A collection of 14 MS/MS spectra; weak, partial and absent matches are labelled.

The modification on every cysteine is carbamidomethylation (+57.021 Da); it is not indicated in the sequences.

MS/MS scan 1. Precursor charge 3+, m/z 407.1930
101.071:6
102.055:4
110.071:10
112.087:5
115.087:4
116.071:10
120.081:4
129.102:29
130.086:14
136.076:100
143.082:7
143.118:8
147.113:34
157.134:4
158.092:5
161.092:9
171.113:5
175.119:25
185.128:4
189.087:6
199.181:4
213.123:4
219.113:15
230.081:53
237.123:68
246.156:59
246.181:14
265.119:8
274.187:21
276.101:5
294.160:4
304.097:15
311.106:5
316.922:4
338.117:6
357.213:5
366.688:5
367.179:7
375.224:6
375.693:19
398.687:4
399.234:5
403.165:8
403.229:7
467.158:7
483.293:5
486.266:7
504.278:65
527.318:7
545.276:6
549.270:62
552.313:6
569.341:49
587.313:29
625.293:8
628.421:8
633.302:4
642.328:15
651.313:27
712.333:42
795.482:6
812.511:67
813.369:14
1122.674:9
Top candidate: not identified

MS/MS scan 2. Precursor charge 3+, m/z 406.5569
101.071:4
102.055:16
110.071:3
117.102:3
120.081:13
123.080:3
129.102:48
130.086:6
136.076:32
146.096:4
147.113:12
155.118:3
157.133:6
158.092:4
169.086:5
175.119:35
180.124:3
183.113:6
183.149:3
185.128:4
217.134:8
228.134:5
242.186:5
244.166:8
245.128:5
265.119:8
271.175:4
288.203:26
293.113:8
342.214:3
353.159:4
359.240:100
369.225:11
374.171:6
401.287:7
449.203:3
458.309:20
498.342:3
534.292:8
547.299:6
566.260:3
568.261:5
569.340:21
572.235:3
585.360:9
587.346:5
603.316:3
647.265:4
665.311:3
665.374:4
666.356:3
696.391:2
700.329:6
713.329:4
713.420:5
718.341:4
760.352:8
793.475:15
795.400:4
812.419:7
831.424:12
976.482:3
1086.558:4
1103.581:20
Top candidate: AVSMELEILGR (45%); or something else (55%)
Peak identities: 175.12 [y1+], 458.31 [y4+], 587.35 [y5+], 760.35 [b7+], 158.09 [y1-NH3+], 569.34 [y5-H2O+], 342.21 [y6-NH3++], 102.06 [imm(E)]

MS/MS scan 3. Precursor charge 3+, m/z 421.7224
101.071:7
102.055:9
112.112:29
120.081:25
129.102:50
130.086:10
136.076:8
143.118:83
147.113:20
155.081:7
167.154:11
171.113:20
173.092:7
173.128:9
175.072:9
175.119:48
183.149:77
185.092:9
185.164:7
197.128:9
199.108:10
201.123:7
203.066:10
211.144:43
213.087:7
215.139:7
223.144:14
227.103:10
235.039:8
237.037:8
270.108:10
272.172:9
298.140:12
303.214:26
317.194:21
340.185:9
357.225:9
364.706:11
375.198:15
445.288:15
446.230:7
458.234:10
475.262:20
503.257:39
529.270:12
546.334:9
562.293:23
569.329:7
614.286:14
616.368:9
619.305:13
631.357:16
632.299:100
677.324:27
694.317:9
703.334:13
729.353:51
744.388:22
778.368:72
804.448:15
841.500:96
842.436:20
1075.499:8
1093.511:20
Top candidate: no confident match

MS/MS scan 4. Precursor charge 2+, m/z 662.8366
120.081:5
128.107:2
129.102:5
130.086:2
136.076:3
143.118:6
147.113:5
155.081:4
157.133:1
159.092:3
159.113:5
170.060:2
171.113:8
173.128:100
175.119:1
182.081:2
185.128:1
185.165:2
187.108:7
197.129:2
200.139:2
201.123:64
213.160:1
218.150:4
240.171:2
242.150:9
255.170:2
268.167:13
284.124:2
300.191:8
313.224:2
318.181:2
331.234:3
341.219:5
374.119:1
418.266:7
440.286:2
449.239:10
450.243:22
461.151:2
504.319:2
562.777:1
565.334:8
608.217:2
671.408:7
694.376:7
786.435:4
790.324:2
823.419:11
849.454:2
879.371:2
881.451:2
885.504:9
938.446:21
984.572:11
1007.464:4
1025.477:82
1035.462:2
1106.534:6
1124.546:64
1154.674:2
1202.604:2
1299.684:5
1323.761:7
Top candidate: no reliable match

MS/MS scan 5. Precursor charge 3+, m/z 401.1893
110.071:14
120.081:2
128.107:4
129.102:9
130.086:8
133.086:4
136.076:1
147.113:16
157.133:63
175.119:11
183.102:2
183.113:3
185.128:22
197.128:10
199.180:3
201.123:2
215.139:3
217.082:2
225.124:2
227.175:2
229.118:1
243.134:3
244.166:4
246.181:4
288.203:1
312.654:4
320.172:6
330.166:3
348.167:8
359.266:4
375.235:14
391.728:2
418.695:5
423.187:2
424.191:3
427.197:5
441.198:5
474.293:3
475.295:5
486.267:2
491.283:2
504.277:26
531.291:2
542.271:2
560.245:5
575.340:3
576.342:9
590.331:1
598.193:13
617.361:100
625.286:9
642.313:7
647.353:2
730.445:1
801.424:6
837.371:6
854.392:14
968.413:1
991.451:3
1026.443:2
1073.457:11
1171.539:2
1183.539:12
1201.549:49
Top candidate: none found

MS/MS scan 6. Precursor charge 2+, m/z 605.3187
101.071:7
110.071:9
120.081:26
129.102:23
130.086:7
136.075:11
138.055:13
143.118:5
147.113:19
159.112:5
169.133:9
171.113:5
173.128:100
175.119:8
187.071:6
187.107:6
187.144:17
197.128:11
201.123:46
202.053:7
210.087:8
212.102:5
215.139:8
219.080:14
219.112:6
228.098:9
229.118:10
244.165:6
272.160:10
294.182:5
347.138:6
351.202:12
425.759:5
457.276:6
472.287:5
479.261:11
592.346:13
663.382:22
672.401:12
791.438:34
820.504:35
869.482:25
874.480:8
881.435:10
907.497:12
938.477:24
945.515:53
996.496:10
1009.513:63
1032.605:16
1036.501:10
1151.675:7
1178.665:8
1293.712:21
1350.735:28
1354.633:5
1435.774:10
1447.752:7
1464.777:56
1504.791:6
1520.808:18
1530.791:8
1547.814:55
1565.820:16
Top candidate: unknown

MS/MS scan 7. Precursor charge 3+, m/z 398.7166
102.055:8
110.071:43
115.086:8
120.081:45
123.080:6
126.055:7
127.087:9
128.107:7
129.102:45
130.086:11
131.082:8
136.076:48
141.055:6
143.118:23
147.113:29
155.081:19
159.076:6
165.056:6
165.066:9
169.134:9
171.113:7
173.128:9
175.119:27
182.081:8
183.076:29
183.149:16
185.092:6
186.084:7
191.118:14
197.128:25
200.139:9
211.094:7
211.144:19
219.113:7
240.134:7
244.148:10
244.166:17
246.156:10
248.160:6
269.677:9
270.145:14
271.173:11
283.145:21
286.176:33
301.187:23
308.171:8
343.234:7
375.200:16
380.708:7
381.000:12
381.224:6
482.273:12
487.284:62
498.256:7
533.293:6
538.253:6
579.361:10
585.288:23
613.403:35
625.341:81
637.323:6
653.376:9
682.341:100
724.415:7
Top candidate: unknown

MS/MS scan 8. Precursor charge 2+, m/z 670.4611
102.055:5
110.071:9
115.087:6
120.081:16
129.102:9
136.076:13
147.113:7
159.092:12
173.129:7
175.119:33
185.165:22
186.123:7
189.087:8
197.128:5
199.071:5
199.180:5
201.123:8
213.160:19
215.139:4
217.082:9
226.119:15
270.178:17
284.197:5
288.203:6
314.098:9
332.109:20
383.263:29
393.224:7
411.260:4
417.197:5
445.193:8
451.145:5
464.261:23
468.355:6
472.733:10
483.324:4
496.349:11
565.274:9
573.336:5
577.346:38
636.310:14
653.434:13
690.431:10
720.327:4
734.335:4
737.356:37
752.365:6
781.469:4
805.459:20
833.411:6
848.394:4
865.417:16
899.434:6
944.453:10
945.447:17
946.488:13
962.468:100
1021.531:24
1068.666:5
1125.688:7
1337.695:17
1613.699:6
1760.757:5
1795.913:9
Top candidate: unassigned

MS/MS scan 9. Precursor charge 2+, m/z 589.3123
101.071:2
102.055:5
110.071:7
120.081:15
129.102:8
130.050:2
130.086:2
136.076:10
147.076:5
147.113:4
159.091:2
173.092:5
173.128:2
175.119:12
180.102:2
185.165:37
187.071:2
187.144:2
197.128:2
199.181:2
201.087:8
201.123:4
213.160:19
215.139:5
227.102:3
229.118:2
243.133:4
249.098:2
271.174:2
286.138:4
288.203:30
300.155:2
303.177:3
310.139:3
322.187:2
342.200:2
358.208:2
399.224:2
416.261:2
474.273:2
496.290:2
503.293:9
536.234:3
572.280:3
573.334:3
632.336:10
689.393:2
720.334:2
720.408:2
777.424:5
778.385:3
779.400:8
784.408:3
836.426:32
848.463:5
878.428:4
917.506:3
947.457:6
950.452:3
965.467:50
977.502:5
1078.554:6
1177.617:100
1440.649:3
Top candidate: no peptide assigned

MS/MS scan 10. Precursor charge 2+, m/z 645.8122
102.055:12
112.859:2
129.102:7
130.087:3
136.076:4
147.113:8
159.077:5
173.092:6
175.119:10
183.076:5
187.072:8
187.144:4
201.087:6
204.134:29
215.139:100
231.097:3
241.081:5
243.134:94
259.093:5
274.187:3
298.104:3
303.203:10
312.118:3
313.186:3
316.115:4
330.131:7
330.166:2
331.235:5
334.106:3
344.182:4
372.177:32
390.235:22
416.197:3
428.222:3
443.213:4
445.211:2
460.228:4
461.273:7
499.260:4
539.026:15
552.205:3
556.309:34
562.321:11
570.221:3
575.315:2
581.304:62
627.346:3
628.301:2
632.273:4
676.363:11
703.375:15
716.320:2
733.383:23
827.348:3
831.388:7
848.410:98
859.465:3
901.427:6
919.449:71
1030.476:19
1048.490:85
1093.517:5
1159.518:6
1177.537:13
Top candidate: IEEDNKTAENK (80%); or something else (20%)
Peak identities: 147.11 [y1+], 919.45 [y8+], 460.23 [y8++], 1048.49 [y9+], 1177.54 [y10+], 243.13 [b2+], 372.18 [b3+], 901.43 [b8+], 1030.48 [b9+], 129.10 [y1-H2O+], 130.09 [y1-NH3+], 1159.52 [y10-H2O+], 215.14 [a2+], 344.18 [a3+], 173.09 [internal TA], 183.08 [internal AE-H2O], 201.09 [internal AE], 231.10 [internal EE-CO], 241.08 [internal EE-H2O], 259.09 [internal EE], 102.06 [imm(E)]

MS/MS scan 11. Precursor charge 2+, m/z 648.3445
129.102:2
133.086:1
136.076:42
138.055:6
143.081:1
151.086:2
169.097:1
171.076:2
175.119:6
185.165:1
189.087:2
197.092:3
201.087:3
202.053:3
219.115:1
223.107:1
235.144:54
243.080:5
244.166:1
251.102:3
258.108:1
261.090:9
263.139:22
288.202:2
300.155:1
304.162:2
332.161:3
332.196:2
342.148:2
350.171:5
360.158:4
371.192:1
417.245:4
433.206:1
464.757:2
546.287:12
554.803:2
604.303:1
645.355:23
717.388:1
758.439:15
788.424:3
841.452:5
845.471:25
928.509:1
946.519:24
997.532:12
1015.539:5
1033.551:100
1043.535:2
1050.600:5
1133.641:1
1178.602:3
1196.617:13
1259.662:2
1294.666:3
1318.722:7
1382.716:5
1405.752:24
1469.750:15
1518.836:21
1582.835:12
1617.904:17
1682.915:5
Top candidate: unknown

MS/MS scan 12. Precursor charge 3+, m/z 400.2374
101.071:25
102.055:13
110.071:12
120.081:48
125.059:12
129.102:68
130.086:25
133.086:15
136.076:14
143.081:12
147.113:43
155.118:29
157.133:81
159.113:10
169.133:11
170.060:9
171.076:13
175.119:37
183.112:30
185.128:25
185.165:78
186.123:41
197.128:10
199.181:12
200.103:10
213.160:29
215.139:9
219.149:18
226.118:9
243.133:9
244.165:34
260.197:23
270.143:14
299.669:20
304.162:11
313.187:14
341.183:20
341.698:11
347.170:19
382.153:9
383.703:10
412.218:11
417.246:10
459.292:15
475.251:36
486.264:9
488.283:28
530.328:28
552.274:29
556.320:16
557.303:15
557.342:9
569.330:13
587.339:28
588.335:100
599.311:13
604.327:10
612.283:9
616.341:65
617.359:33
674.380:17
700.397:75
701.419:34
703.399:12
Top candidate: unassigned

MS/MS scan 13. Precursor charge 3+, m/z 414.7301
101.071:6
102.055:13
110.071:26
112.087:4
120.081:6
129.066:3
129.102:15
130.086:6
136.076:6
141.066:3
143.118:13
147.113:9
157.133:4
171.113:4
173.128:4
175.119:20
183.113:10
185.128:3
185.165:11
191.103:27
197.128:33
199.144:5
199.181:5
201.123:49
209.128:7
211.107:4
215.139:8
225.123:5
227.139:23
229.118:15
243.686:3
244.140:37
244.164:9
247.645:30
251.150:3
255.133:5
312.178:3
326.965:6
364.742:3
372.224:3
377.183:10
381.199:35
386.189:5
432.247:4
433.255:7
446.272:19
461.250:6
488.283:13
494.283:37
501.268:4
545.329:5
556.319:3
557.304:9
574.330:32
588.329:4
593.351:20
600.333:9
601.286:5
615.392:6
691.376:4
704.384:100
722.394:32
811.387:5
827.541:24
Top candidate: unassigned

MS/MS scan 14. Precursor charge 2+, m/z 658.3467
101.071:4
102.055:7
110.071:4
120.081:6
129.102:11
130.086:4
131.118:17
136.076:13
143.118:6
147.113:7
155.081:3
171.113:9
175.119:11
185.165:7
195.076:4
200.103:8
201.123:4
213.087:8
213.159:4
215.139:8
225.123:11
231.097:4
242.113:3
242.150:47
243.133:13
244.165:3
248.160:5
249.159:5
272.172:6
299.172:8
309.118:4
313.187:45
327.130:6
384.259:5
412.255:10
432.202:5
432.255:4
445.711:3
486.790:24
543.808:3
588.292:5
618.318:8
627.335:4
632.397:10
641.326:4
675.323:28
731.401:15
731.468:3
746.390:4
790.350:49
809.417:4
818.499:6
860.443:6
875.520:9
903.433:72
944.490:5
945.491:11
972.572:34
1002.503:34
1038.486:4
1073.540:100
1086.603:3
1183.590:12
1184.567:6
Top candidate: unassigned

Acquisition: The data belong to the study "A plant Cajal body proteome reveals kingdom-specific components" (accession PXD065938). The sample analysed here came from Nicotiana benthamiana. Protease: trypsin. Multiply charged fragments may be listed at their singly charged m/z, since the data were charge-deconvoluted.